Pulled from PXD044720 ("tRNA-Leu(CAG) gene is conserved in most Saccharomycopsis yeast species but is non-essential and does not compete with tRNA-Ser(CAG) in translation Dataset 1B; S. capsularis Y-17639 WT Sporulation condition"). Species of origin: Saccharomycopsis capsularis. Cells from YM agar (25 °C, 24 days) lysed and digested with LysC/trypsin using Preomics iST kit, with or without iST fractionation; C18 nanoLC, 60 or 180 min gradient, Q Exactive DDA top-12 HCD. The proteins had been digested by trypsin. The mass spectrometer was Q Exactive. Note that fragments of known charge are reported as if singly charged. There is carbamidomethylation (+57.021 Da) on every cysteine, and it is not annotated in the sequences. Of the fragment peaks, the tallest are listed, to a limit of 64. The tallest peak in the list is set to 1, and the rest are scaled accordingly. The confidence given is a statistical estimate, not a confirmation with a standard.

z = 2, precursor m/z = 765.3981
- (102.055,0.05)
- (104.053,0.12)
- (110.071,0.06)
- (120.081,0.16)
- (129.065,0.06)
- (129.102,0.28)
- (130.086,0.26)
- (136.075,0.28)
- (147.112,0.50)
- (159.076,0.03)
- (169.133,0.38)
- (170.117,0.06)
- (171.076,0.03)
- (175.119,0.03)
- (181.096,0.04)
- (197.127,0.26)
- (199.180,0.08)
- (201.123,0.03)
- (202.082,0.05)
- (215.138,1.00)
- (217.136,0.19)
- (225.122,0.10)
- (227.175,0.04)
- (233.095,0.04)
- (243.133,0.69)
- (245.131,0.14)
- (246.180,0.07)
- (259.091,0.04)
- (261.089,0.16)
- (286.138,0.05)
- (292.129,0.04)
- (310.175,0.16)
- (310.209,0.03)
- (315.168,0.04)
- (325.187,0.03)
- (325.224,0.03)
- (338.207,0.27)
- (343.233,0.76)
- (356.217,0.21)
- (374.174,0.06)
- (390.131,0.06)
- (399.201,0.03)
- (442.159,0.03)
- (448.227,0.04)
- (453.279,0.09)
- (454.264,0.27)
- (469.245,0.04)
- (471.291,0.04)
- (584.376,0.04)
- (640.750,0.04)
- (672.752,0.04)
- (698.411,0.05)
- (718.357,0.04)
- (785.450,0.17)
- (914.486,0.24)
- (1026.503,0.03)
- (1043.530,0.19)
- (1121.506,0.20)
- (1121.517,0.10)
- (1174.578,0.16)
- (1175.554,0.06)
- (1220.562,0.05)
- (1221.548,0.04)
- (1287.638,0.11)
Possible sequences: {"EILMEESNIQPVK": "99%"}
Modified residues: none
Formula: C66H112N16O23S
Theoretical neutral mass: 1528.7807 Da
Explained intensity: 80%
Backbone bonds with an ion: 11 of 12
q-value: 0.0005
Order not fixed by the main ion series: E1-I2
Fragment ions: 102.06 a_1+, 104.05 immonium M, 129.10 y_1-H2O+, 130.09 y_1-NH3+, 147.11 y_1+, 169.13 internal-PV-CO, 197.13 internal-PV, 199.18 internal-IL-CO, 202.08 internal-SN, 215.14 a_2+, 217.14 internal-LM-CO, 225.12 b_2-H2O+, 227.18 internal-IL, 233.10 internal-ME-CO, 243.13 b_2+, 245.13 internal-LM, 246.18 y_2+, 259.09 internal-EE, 261.09 internal-ME, 325.19 internal-QPV, 325.22 y_3-H2O+, 338.21 b_3-H2O+, 343.23 y_3+, 356.22 b_3+, 374.17 internal-LME, 390.13 internal-MEE, 453.28 y_4-H2O+, 454.26 y_4-NH3+, 469.25 b_4-H2O+, 471.29 y_4+, 584.38 y_5+, 698.41 y_6+, 785.45 y_7+, 914.49 y_8+, 1026.50 y_9-NH3+, 1043.53 y_9+, 1174.58 y_10+